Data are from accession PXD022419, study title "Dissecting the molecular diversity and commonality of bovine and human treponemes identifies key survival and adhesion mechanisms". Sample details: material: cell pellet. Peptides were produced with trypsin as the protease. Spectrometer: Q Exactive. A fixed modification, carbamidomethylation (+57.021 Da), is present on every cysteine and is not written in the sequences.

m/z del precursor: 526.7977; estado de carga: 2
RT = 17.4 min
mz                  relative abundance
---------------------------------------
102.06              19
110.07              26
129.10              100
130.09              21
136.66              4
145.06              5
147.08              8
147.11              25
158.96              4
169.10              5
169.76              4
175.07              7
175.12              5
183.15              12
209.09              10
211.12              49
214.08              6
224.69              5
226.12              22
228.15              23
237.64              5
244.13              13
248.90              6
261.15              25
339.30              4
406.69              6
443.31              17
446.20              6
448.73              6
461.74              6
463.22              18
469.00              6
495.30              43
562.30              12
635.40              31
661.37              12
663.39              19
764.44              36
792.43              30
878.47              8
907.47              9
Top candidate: ARPIGPAENK
Estimated confidence: confident, 99%
PTMs: none
Formula: C45H77N15O14
Theoretical neutral mass: 1051.5774 Da
Intensity explained: 67%
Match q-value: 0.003
Annotation: imm. E at 102.06, y1-H2O at 129.10, y1-NH3 at 130.09, y1 at 147.11, b2-NH3 at 211.12, int. GPA at 226.12, b2 at 228.15, y2-NH3 at 244.13, y2 at 261.15, b5 at 495.30, a7 at 635.40, b7 at 663.39, a8 at 764.44, b8 at 792.43